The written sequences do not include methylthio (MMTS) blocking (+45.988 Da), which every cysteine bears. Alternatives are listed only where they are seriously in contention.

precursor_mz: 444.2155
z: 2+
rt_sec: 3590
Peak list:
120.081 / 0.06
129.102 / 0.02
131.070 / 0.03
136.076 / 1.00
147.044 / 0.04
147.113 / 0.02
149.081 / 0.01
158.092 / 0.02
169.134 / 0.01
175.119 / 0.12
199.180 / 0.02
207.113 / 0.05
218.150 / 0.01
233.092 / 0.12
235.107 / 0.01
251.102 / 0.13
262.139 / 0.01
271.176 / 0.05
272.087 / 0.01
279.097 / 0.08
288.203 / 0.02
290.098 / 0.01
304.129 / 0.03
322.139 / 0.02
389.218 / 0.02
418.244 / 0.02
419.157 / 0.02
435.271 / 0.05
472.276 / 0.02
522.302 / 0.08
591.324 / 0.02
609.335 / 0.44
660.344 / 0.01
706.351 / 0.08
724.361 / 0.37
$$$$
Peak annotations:
- 120.081: immonium F
- 136.076: immonium Y
- 158.092: y1-NH3
- 175.119: y1
- 207.113: internal-SF-CO
- 235.107: internal-SF
- 251.102: a2
- 271.176: y2-NH3
- 272.087: internal-DSS-H2O
- 279.097: b2
- 288.203: y2
- 290.098: internal-DSS
- 304.129: internal-SSF-H2O
- 322.139: internal-SSF
- 418.244: y3-NH3
- 435.271: y3
- 522.302: y4
- 591.324: y5-H2O
- 609.335: y5
- 706.351: y6-H2O
- 724.361: y6
Candidates, best first:
* YDSSFLR 99%
PTMs: none | Share of listed intensity explained: 88% | From protein: Uncharacterized protein (Mp_7g08290, A0AAF6BXD1) | Residues: 762-768 | Taxon: Marchantia polymorpha | Neutral mass: 886.416 Da

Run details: Sample species: Marchantia polymorpha. Proteolysis was carried out with trypsin. Instrument and fragmentation method: Orbitrap Exploris 480, HCD.